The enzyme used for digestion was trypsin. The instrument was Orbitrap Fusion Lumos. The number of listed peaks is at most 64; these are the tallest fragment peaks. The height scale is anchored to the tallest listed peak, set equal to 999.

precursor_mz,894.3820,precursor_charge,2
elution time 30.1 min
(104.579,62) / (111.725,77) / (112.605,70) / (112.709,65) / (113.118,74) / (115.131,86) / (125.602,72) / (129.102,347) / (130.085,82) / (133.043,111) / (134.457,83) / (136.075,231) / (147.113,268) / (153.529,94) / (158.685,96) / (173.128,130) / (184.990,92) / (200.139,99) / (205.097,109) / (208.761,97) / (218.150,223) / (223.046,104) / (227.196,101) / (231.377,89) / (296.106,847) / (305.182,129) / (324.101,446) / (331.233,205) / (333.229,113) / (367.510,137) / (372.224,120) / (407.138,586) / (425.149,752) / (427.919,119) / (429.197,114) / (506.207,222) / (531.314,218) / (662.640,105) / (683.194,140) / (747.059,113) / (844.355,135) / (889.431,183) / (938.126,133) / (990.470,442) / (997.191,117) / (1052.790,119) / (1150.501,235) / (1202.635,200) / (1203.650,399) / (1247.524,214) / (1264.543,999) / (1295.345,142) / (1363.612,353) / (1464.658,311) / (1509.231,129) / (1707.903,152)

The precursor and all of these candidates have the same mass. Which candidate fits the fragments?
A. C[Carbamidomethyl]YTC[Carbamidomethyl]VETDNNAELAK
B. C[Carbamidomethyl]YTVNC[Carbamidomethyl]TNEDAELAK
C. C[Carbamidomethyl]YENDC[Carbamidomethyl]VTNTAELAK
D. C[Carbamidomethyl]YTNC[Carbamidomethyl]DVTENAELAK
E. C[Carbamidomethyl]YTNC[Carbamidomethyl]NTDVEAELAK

B. Matched b and y ions: 8 for A, 12 for B, 6 for C, 8 for D and 8 for E.

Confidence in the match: 0.99
Annotation:
  147.113 y1
  218.150 y2
  331.233 y3
  531.314 y5
  889.431 y8
  990.470 y9
  1150.501 y10
  1264.543 y11
  1363.612 y12
  1464.658 y13
  324.101 b2
  425.149 b3
  129.102 y1-H2O
  130.085 y1-NH3
  200.139 y2-H2O
  1247.524 y11-NH3
  407.138 b3-H2O
  506.207 b4-H2O
  133.043 a1
  296.106 a2
  429.197 DAEL internal
  136.075 Y immonium